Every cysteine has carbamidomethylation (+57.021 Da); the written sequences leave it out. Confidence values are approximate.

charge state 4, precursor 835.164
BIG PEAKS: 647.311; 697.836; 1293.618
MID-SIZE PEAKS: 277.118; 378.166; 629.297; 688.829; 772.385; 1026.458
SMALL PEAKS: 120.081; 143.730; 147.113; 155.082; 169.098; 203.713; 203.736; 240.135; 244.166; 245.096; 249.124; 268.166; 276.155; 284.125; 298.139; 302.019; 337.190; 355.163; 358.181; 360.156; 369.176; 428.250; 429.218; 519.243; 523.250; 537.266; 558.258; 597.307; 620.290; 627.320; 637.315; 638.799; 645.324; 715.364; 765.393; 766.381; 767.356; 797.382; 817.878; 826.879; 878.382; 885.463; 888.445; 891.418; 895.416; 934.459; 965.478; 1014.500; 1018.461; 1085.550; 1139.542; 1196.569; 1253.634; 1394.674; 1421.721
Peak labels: 147.113 -> y1 +K | 244.166 -> y2 +P | 428.250 -> y4 +PS | 715.364 -> y7 +ESA | 358.181 -> y7(2+) | 772.385 -> y8 +G | 885.463 -> y9 +L | 1014.500 -> y10 +E | 1085.550 -> y11 +A | 1253.634 -> y13 +PA | 627.320 -> y13(2+) | 1421.721 -> y15 +PA | 888.445 -> y19(2+) | 298.139 -> b3 +AEP | 558.258 -> b5 +M(ox)L | 629.297 -> b6 +A | 797.382 -> b8 +PA | 965.478 -> b10 +PA | 1139.542 -> y12-NH3
Plausible peptides:
1. AEPM(ox)LAPAPAPAEATGAPGEAPAPAAELGESAPSPK - strong
Chemical formula: C145H229N37O51S
Protein match: Myosin-binding protein C, cardiac-type (MYBPC3, Q14896)
Protein positions: 100-135
Protein's organism: Homo sapiens
Precursor neutral mass: 3336.627 Da
Probably co-isolated: FETPGIMQFTNEEK (2+, m/z 835.89): 276.155 -> y2 | 277.118 -> b2 | 378.166 -> b3 | 519.243 -> y4 | 620.290 -> y5 | 645.324 -> b6 | 767.356 -> y6 | 895.416 -> y7 | 1026.458 -> y8 | 1293.618 -> y11

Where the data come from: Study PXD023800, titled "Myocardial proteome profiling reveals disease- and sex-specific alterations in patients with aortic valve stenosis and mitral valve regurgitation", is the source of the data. The biological source of the sample is Homo sapiens. Conditions of this sample: run type: pooled QC; method: Q Exactive HF-X, label-free data-dependent acquisition, unfractionated. Enzymatic digestion was performed using trypsin. Fragmentation type: HCD.